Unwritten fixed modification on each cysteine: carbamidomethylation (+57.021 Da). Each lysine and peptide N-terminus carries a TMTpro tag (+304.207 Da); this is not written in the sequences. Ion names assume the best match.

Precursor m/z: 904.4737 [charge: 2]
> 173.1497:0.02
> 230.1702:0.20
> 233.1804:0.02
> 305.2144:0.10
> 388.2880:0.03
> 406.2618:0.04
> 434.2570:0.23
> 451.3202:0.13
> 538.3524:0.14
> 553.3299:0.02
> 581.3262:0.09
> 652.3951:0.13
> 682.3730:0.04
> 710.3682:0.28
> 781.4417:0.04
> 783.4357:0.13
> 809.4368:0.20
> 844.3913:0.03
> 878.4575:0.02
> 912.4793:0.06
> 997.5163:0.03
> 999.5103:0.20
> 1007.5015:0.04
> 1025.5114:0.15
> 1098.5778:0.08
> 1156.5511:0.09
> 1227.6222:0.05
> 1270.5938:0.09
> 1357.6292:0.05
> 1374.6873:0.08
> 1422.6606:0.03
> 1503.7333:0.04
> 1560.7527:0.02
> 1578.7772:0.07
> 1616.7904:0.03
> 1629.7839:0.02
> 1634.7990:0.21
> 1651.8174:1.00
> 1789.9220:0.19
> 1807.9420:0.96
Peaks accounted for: whole tag 305.21, a1 406.26, b1 434.26, y1 451.32, y2 538.35, a2 553.33, b2 581.33, y3 652.40, a3 682.37, b3 710.37, a4 781.44, y4 783.44, b4 809.44, b5-H2O 878.46, y5 912.48, a6 997.52, y6 999.51, b6-H2O 1007.50, b6 1025.51, y7 1098.58, b7 1156.55, y8 1227.62, b8 1270.59, b9 1357.63, y9 1374.69, precursor 1807.94
Best match: EFEVSQ(deam)MNSK, 0.99
Modified residues: deamidation on Q6; Chemical formula: C66[13C]14H128N14[15N]4O26S; Theoretical neutral mass: 1806.9319 Da; Explained intensity: 65%; Backbone bonds with an ion: 9 of 9; Neutral mass: 1806.933 Da

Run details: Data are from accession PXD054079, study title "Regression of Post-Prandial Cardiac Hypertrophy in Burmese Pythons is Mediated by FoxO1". The sample was sourced from Python bivittatus. The sample: material: heart ventricle tissue; mixed: pooled feeding timepoints (TMT multiplex). The peptides result from digestion with trypsin. The mass spectrometer was Q Exactive HF-X. The peak lists were processed by MaxQuant, which moves fragments of known charge to their 1+ m/z.